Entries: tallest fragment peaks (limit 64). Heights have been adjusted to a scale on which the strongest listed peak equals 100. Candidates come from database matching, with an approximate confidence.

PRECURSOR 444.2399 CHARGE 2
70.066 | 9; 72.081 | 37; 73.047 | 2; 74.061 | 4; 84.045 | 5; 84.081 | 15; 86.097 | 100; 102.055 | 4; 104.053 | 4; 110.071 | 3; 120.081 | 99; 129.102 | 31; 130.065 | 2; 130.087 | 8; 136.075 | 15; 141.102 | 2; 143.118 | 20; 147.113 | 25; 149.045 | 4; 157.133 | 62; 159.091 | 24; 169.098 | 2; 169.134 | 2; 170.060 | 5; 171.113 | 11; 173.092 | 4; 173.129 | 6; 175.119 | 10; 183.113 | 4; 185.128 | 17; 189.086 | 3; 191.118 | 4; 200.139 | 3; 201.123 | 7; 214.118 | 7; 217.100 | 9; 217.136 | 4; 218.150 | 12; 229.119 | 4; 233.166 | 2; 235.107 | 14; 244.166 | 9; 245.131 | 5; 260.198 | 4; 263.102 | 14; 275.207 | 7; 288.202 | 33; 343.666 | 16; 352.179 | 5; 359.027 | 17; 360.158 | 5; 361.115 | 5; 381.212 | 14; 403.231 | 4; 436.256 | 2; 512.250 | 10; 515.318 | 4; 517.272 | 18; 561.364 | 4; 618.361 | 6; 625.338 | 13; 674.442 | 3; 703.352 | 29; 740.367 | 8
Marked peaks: 86.097 [Imm-L/I], 157.133 [a2], 288.202 [y2], 703.352 [y5], 159.091 [Imm-W], 517.272 [y4], 185.128 [b2], 343.666 [y5-NH3++], 175.119 [y1], 352.179 [y5++], 403.231 [y3]
Proposed peptide: ALWNDIR
Confidence in the match: confident
Chemical formula: C40H62N12O11
Cleavages seen: 5 of 6
Protein match: Calpain-A (100119123, A0A7M7J1S0)
Position in protein: 715-721
Taxon: Nasonia vitripennis
Measured neutral mass: 886.465 Da
Order taken from the database: A1-L2

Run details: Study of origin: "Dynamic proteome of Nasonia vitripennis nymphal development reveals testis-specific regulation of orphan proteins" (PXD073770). The analysed material came from Nasonia vitripennis. Digestion: trypsin. Instrument = Q Exactive HF.